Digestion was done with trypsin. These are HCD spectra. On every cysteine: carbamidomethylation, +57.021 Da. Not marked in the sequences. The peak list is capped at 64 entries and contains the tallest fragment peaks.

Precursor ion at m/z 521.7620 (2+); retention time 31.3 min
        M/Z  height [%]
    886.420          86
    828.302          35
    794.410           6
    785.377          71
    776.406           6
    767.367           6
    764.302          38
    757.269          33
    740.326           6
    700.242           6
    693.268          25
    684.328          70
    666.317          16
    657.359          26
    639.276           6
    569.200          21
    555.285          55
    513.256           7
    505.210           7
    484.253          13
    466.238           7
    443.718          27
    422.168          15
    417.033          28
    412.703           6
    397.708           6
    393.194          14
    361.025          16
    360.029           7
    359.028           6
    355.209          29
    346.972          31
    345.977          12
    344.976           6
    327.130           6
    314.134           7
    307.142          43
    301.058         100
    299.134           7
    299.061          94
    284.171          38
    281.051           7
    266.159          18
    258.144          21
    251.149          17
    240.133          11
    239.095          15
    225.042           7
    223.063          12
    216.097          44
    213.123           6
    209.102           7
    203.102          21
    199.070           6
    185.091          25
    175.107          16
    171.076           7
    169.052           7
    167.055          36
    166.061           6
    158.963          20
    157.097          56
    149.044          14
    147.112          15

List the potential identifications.
GVTTEAEAHK (99%)

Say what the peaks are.
147.112 -> y(1), 157.097 -> b(2), 240.133 -> b(3)-H2O, 258.144 -> b(3), 266.159 -> y(2)-H2O, 284.171 -> y(2), 355.209 -> y(3), 393.194 -> y(7)^2, 443.718 -> y(8)^2, 466.238 -> y(4)-H2O, 484.253 -> y(4), 513.256 -> prec-NH3^2, 555.285 -> y(5), 666.317 -> y(6)-H2O, 684.328 -> y(6), 767.367 -> y(7)-H2O, 785.377 -> y(7), 886.420 -> y(8)

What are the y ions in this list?
y1, y2, y3, y4, y5, y6, y7 and y8.

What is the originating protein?
diguanylate cyclase (pleD, Q6MQU2, Bdellovibrio bacteriovorus), residues 52 to 61.

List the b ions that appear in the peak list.
b2 and b3.

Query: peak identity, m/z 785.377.
Ion y(7) is the peak at m/z 785.377: the last 7 residues (TEAEAHK), charge 1+.